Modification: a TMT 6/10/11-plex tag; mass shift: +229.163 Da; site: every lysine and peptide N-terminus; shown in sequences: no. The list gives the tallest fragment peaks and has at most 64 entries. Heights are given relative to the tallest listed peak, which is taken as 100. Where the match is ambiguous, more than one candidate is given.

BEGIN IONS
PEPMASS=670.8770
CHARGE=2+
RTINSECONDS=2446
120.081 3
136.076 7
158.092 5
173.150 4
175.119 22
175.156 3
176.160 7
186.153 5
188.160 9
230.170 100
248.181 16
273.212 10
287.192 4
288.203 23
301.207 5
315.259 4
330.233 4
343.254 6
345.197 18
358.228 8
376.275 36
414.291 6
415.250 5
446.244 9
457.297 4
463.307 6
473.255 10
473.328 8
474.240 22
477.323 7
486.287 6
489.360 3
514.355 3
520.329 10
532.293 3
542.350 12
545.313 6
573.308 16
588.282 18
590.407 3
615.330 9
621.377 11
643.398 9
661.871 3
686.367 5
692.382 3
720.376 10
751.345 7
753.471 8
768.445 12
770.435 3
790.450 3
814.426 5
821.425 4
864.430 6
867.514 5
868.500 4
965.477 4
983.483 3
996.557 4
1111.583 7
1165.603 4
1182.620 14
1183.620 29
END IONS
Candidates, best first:
1. DEVFTGSK: very strong
Precursor error: +0.4 ppm | Share of listed intensity explained: 45% | Bond coverage: 7 of 7 | Neutral mass: 1339.739 Da | Residues the ladder does not order: none
Assignments:
376.275 y(1)
463.307 y(2)
520.329 y(3)
621.377 y(4)
768.445 y(5)
867.514 y(6)
996.557 y(7)
345.197 b(1)
474.240 b(2)
573.308 b(3)
720.376 b(4)
821.425 b(5)
965.477 b(7)
446.244 a(2)
545.313 a(3)
692.382 a(4)
661.871 prec-H2O(2+)
120.081 imm F
230.170 cleaved tag

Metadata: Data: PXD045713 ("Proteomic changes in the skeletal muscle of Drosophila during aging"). Biological source: Drosophila melanogaster. Experimental condition: run type: fraction series; strain: w1118; material: thorax (skeletal muscle), male; mixed conditions: age 1 week and 8 weeks; fraction: 11. The protease used was trypsin. Fragmentation was carried out by HCD, with Orbitrap Fusion as the instrument.